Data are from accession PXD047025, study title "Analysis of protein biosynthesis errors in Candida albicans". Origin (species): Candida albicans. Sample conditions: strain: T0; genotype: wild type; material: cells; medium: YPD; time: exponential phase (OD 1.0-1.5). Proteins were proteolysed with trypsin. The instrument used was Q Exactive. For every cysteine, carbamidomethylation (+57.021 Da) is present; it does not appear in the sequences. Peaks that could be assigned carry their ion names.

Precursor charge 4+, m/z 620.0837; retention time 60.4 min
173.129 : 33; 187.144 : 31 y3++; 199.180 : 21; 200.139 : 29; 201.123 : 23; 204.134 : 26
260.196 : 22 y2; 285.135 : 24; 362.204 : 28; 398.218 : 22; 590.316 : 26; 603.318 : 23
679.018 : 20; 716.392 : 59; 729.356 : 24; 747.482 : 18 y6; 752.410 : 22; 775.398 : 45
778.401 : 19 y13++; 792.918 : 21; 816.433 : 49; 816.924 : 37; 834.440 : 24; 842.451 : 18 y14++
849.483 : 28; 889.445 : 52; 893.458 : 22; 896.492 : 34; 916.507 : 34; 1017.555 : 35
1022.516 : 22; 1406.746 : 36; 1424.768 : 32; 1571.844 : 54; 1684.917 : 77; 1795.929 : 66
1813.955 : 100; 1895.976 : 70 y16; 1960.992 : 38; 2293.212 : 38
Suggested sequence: ALLFHPDKYDGDETKFNLILK (confidence 90%)
Chemical formula: C116H177N27O33 | Calculated mass: 2476.3002 Da | Share of listed intensity explained: 13% | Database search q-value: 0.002 | Source protein: U2-type spliceosomal complex subunit (CAALFM_C404930CA, Q5A6A5) | Location: 38-58 | Order taken from the database: A1-H5, P6-D7, Y9-K15, F16-L18, L20-K21
Probable second peptide in the scan: KTPEEKEALRLEFLEM(ox)LQNGQDLASGK, 5+, precursor 618.92. Ions: 204.134 -> y2, 362.204 -> y4, 590.316 -> y6, 775.398 -> y8, 1424.768 -> b12, 1571.844 -> b13, 1684.917 -> b14